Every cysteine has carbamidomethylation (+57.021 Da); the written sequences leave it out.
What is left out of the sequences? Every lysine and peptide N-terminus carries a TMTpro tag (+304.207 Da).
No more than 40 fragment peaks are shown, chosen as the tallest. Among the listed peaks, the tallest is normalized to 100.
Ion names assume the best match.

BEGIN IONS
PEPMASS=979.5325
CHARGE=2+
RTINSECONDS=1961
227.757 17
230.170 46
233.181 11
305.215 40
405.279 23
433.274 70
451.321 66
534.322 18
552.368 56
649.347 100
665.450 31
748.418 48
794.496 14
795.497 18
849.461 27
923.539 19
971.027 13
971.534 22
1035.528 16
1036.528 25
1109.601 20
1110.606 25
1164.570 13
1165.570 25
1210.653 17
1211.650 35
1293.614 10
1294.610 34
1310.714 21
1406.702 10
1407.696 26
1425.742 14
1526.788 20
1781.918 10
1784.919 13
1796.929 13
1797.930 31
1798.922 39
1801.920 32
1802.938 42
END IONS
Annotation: b(3) (649.347), b(1) (433.274), y(1) (451.321), y(2) (552.368), b(4) (748.418), cleaved tag (305.215), y(3) (665.450), b(5) (849.461), y(7) isotope (1110.606), a(1) (405.279), precursor-17^2+ isotope (971.534), y(7) (1109.601), y(5) (923.539), b(2) (534.322), y(8) (1210.653), b(7) (1035.528), y(4) (794.496), b(8) (1164.570), precursor-17^2+ (971.027), b(9) (1293.614), b(10) (1406.702)
Best hit: QTDVTGEEELTK (confidence 0.99)
Chemical formula: C71[13C]14H142N16[15N]4O31
Calculated mass: 1957.0501 Da
Precursor error: +0.2 ppm
Bonds covered: 10 of 11
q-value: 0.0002
Protein: Mediator of DNA damage checkpoint protein 1 (MDC1, Q14676)
Location: 843-854
Observed mass: 1957.050 Da
Order not shown by the fragments: G6-E7

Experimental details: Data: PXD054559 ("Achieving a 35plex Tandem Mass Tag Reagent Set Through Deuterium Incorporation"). Source species: Homo sapiens. Sample conditions: material: cells. The proteins underwent trypsin digestion. These are HCD spectra.